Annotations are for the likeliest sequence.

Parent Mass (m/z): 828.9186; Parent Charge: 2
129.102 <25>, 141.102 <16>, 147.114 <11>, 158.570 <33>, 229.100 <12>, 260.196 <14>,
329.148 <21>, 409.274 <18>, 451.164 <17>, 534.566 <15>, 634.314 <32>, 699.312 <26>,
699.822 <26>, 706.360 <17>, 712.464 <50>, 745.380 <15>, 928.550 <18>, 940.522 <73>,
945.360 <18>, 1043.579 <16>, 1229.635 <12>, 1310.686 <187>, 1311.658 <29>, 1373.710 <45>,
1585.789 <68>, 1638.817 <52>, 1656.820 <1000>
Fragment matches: y1-H2O+ = 129.102, a2+ = 141.102, y1+ = 147.114, y2+ = 260.196, b13++ = 699.312, y6+ = 712.464, y8+ = 928.550, b9+ = 945.360, y9+ = 1043.579, y10+ = 1229.635, y12+ = 1373.710, y14+ = 1585.789, precursor+ = 1656.820
Proposed sequence: APDGSWDSEPQKVIK, firm, 99%
Formula: C73H113N19O25 | Calculated monoisotopic mass: 1655.8155 Da | Mass error: +4.3 ppm | Bonds covered: 8 of 14 | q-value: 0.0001 | Measured neutral mass: 1655.823 Da | Order not fixed by the main ion series: P2-D3, G4-S5, S8-E9, P10-V13

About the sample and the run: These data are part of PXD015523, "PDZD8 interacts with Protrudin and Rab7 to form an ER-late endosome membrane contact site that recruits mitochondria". organism=Homo sapiens. The sample: strain: HCT116; material: cells; treatment: DSP crosslinking; extract: immunoprecipitation, on-bead tryptic digest. Digestion enzyme: trypsin. Spectrometer: Q Exactive Plus. The software merged each recognised isotope cluster into one peak at charge 1.